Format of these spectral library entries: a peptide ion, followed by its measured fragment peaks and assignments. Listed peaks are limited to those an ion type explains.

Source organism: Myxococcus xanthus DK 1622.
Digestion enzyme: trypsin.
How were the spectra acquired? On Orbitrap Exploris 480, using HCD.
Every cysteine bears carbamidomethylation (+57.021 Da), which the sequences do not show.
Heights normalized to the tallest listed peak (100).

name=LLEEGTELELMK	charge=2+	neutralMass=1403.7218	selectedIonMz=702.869
356.219=19 [b3]
616.340=47 [y5-NH3]
633.365=18 [y5]
762.412=17 [y6]
863.471=17 [y7]
920.477=48 [y8]
996.482=18 [b9-H2O]
1049.515=61 [y9]
1160.572=17 [y10-H2O]
1178.562=100 [y10]
1291.658=20 [y11]
END
Confidence: 0.99

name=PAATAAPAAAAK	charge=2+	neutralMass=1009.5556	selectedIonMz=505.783
264.661=5 [y6 2+]
289.186=12 [y3]
311.172=17 [internal-AAPA]
313.186=4 [a4]
315.167=7 [internal-AATA]
323.171=21 [b4-H2O]
341.182=18 [b4]
360.224=11 [y4]
382.208=22 [internal-PAAAA]
384.223=4 [a5]
394.209=13 [b5-H2O]
412.218=14 [b5]
412.734=8 [y10-H2O 2+]
431.260=4 [y5]
448.257=6 [y11-H2O 2+]
465.245=12 [b6-H2O]
483.257=15 [b6]
496.780=28 [precursor-H2O 2+]
528.314=85 [y6]
599.351=46 [y7]
651.351=9 [b8]
670.389=54 [y8]
722.390=4 [b9]
771.436=64 [y9]
793.414=5 [b10]
824.463=8 [y10-H2O]
842.473=100 [y10]
913.510=59 [y11]
END
Confidence: 0.99

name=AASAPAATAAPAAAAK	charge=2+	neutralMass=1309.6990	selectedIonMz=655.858
256.132=3 [internal-SAP]
273.155=7 [a4]
283.141=32 [b4-H2O]
289.188=3 [y3]
301.151=7 [b4]
311.172=8 [internal-APAA]
327.168=3 [internal-ASAP]
341.183=12 [internal-PAAT]
360.222=3 [y4]
380.194=7 [b5-H2O]
382.208=6 [internal-PAAAA]
398.205=4 [b5]
412.219=19 [internal-PAATA]
451.233=7 [b6-H2O]
483.256=7 [internal-PAATAA]
496.780=17 [y12-H2O 2+]
505.786=76 [y12 2+]
522.268=3 [b7-H2O]
528.314=30 [y6]
540.278=5 [b7]
541.303=8 [y13 2+]
599.352=20 [y7]
623.320=3 [b8-H2O]
641.325=2 [b8]
670.388=19 [y8]
771.437=36 [y9]
842.474=33 [y10]
913.512=18 [y11]
992.553=5 [y12-H2O]
993.544=2 [y12-NH3]
1010.563=100 [y12]
1081.595=2 [y13]
1168.633=3 [y14]
END
Confidence: 0.99